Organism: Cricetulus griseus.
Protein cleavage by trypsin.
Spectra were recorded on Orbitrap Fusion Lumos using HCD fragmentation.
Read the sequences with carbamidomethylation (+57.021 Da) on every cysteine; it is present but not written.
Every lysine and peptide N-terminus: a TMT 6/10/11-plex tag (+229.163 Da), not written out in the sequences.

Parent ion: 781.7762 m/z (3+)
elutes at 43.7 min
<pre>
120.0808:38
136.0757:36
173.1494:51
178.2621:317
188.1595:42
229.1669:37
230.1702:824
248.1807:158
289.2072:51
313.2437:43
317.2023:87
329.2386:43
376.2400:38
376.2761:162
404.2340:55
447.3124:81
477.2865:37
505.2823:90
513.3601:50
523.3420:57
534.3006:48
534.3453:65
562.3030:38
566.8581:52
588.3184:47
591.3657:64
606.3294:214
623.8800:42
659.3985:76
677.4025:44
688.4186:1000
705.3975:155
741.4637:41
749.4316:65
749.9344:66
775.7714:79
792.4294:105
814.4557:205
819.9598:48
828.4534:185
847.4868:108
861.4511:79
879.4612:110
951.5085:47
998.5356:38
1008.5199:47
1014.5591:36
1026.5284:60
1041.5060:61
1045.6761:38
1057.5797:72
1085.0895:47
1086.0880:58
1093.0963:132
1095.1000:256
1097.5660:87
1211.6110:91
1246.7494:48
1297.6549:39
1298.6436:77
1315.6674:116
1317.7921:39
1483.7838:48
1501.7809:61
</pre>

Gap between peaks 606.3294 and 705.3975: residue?
Between the peaks lies a gap of 99.0681, matching valine (V), for which the residue mass is 99.0684.

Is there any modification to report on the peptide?
No modifications to list.

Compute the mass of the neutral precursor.
2342.307 Da, found by subtracting 1.00728 from the m/z and multiplying the difference by 3.

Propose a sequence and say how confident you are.
SSTTVSSFANSKPGSAK (almost certain)

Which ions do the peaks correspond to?
- 120.0808: Imm-F
- 230.1702: tag ion
- 289.2072: a1
- 317.2023: b1
- 376.2400: a2
- 376.2761: y1
- 404.2340: b2
- 447.3124: y2
- 477.2865: a3
- 505.2823: b3
- 523.3420: y6^2
- 534.3453: y3
- 566.8581: y7^2
- 588.3184: b4-H2O
- 591.3657: y4
- 606.3294: b4
- 623.8800: y8^2
- 659.3985: y9^2
- 677.4025: a5
- 688.4186: y5
- 705.3975: b5
- 775.7714: precursor-H2O^3
- 792.4294: b6
- 819.9598: y12^2
- 828.4534: b12^2
- 861.4511: b7-H2O
- 879.4612: b7
- 998.5356: a8
- 1008.5199: b8-H2O
- 1026.5284: b8
- 1045.6761: y6
- 1097.5660: b9
- 1211.6110: b10
- 1246.7494: y8
- 1298.6436: b11
- 1317.7921: y9